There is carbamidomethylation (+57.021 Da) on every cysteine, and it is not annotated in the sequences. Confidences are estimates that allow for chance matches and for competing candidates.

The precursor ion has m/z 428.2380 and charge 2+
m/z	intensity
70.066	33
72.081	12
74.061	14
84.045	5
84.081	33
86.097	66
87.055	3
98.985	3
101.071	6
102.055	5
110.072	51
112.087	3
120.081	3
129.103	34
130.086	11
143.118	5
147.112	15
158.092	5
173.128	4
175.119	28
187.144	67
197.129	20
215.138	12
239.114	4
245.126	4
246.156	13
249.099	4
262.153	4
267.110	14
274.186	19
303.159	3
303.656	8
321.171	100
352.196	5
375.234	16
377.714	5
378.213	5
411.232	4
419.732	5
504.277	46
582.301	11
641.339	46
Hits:
- TLHELSR 99%
Modifications: none
Theoretical neutral mass: 854.4610 Da
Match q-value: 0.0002
Observed mass: 854.461 Da
Stretches of unproven order: none
Peak labels: a1 74.061, immonium E-H2O 84.045, immonium L/I 86.097, immonium E 102.055, immonium H 110.072, immonium R-NH3 112.087, y1-NH3 158.092, y1 175.119, a2 187.144, b2-H2O 197.129, b2 215.138, internal HE-CO 239.114, y2-NH3 245.126, internal HE-H2O 249.099, y2 262.153, internal HE 267.110, y5 2+ 321.171, b3 352.196, y3 375.234, y6 2+ 377.714, y4 504.277, y5 641.339

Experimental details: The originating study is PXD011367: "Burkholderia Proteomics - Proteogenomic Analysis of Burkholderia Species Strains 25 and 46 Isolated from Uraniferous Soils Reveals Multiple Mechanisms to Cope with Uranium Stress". Species: Burkholderia sp. H5.7(2011). Conditions of this sample: strain: SRS-46; genome: SAMN08567954; material: cells; treatment: uranyl nitrate; dose: 1000 µM uranium; time: 1 day; medium: 4 M medium with 0.04% yeast extract. The digesting enzyme was trypsin. MS/MS acquired on Q Exactive.